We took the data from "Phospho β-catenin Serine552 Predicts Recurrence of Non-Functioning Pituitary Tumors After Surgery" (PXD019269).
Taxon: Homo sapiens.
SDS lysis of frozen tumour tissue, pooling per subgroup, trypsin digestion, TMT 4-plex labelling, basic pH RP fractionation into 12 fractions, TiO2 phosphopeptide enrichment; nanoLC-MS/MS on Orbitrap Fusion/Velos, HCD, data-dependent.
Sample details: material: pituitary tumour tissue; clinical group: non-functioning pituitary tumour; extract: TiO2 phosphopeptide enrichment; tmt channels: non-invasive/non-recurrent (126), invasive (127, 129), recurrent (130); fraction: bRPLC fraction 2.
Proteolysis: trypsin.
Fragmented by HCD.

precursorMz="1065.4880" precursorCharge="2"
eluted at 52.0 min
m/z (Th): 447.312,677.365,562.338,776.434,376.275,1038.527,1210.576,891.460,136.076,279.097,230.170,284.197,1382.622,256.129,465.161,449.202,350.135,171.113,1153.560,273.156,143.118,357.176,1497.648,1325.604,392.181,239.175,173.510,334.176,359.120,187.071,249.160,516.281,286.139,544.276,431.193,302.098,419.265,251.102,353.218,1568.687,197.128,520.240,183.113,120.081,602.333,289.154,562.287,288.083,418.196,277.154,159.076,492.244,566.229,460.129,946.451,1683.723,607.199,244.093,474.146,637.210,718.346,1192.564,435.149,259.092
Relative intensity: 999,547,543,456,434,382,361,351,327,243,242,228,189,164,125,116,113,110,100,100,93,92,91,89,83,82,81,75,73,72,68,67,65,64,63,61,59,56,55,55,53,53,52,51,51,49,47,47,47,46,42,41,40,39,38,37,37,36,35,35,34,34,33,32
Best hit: LGIYDADGDGDFDVDDAK(tmt)
Confidence in the match: 0.99
PTMs: a TMT 6/10/11-plex tag on K18
Chemical formula: C89[13C]4H137N20[15N]O36
Calculated monoisotopic mass: 2128.9640 Da
Intensity explained: 83%
Backbone bonds with an ion: 16 of 17
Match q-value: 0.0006
Source protein: Aspartyl/asparaginyl beta-hydroxylase (ASPH, Q12797)
Residues: 87-104
Measured neutral mass: 2128.961 Da
Order not fixed by the main ion series: L1-G2
Ion assignments: imm(F) = 120.081 | imm(Y) = 136.076 | a2 = 143.118 | internal DA-CO = 159.076 | b2 = 171.113 | internal DA = 187.071 | tag ion = 230.170 | internal ADG = 244.093 | internal IY-CO = 249.160 | internal YD-CO = 251.102 | internal IY = 277.154 | internal YD = 279.097 | b3 = 284.197 | internal DGD = 288.083 | internal DAD = 302.098 | internal GIY = 334.176 | internal YDA = 350.135 | internal DADG = 359.120 | y1 = 376.275 | internal IYD = 392.181 | internal DGDF = 435.149 | y2 = 447.312 | internal GIYD = 449.202 | internal YDAD = 465.161 | b5-H2O = 544.276 | b5 = 562.287 | y3 = 562.338 | y4 = 677.365 | y5 = 776.434 | y6 = 891.460 | y7 = 1038.527 | y8 = 1153.560 | y9-H2O = 1192.564 | y9 = 1210.576 | y10 = 1325.604 | y11 = 1382.622 | y12 = 1497.648 | y13 = 1568.687 | y14 = 1683.723